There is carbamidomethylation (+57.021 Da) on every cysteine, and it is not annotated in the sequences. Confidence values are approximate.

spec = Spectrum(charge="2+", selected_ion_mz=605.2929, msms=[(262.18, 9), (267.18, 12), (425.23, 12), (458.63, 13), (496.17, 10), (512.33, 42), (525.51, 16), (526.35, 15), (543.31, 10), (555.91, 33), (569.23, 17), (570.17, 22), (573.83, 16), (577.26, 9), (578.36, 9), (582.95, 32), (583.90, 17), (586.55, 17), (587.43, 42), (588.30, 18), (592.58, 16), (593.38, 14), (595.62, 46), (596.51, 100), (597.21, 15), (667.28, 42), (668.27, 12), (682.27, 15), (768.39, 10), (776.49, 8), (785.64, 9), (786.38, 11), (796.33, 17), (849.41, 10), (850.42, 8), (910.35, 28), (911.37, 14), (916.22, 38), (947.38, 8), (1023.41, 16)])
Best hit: VSLNEGNAYDK (99%)
Formula: C51H80N14O20
Theoretical neutral mass: 1208.5673 Da
Mass error: +3.2 ppm
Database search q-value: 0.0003
Neutral mass: 1208.571 Da
Residues whose order the peaks leave open: G6-N7, D10-K11
Fragment annotation: 596.51 precursor-H2O++, 512.33 y(9)++, 667.28 y(6), 555.91 y(10)++, 910.35 y(8), 796.33 y(7), 1023.41 y(9), 911.37 y(8) 13C, 425.23 y(3), 668.27 y(6) 13C, 768.39 b(8)-NH3, 496.17 y(4), 543.31 b(5), 262.18 y(2)

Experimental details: Derived from Magallana gigas. Sample details: material: gill mitochondria; extract: phosphoprotein-enriched mitochondrial proteins. Proteins were subjected to digestion with trypsin. Fragment m/z values are accurate only to about 0.5.